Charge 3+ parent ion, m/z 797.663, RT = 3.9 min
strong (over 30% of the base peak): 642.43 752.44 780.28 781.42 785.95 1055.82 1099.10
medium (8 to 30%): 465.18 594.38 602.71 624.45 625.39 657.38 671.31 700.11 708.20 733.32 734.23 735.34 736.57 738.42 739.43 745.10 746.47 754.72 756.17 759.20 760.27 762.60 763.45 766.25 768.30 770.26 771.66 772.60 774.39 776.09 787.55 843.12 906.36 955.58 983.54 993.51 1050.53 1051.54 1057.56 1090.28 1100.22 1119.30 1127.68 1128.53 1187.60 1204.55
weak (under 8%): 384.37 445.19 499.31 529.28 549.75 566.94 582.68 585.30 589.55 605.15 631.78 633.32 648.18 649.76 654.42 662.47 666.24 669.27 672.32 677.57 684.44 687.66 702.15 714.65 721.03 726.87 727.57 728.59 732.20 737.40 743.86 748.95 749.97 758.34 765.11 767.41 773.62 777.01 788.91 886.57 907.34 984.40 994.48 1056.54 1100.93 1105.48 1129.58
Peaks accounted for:
* 906.36 = y8
* 993.51 = y9 +S
* 1050.53 = y10 +G
* 1187.60 = y11 +H
* 756.17 = y14++ +HGQ[Deamidated]
* 843.12 = y16++ +SS
* 886.57 = y17++ +S
* 983.54 = y19++ +GH
* 1055.82 = y21++ +GS
* 1099.10 = y22++ +S
* 1127.68 = y23++ +G
* 752.44 = y23+++
* 1204.55 = b13
* 602.71 = b13++
* 671.31 = b14++ +H
* 700.11 = b15++ +G
* 771.66 = b17++ +SG
* 657.38 = y5-H2O
* 465.18 = b6-H2O
* 907.34 = y8 iso1
* 994.48 = y9 iso1
Top candidate: HGSGSGHSSSHGQ[Deamidated]HGSGSSYSYSR
P(correct): 0.95
Chemical formula: C95H135N35O39 | Calculated monoisotopic mass: 2389.9656 Da | Intensity explained: 24% | Cleavages seen: 12 of 23 | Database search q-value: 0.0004 | Protein match: Hornerin (HRNR, Q86YZ3) | Taxon: Homo sapiens

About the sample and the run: The sample was prepared from Homo sapiens. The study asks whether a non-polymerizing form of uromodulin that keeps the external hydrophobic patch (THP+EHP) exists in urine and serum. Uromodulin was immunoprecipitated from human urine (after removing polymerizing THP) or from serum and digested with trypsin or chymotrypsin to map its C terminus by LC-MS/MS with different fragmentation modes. The sample: method: Orbitrap Fusion Lumos, trypsin digest, CID. The protease here was trypsin. Peptide fragmentation: CID. MS2 resolution: low (0.5 m/z tolerance).